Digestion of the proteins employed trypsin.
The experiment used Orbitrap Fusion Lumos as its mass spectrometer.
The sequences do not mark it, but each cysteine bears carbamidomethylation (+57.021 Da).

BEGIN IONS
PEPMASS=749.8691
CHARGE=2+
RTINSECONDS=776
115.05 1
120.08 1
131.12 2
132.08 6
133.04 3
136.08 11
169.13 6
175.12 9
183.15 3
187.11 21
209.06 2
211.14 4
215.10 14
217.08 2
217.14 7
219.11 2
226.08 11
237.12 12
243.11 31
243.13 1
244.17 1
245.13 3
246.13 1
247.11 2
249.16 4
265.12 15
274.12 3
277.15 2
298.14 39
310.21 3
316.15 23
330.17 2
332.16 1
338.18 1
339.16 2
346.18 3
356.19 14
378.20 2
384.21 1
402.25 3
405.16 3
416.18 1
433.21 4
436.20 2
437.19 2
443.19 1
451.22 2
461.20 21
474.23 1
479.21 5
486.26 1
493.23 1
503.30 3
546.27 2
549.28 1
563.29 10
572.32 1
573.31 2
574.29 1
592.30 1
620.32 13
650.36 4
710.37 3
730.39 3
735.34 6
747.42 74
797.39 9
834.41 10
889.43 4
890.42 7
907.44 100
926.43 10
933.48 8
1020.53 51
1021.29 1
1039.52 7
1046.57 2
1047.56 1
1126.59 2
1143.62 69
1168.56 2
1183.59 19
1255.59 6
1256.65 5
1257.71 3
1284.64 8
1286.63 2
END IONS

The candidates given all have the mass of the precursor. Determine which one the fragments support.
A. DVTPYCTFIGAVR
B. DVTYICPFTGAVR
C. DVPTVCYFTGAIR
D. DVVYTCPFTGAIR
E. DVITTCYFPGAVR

Candidate B, DVTYICPFTGAVR.

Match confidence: very high, 99%
What each peak is:
mz,ion
120.08,F immonium
133.04,C(cam) immonium
136.08,Y immonium
175.12,y_1
187.11,a_2
215.10,b_2
237.12,internal TY-CO
245.13,internal PF
247.11,internal TY-H2O
249.16,internal YI-CO
265.12,internal TY
274.12,internal IC
277.15,internal YI
298.14,b_3-H2O
316.15,b_3
346.18,internal PFT
378.20,internal TYI
402.25,y_4
405.16,internal CPF
437.19,internal YIC
451.22,a_4
461.20,b_4-H2O
474.23,internal PFTGA
479.21,b_4
486.26,y_5-NH3
503.30,y_5
573.31,internal PFTGAV
574.29,b_5-H2O
592.30,b_5
650.36,y_6
730.39,y_7-NH3
747.42,y_7
889.43,y_8-H2O
890.42,y_8-NH3
907.44,y_8
1020.53,y_9
1183.59,y_10
1284.64,y_11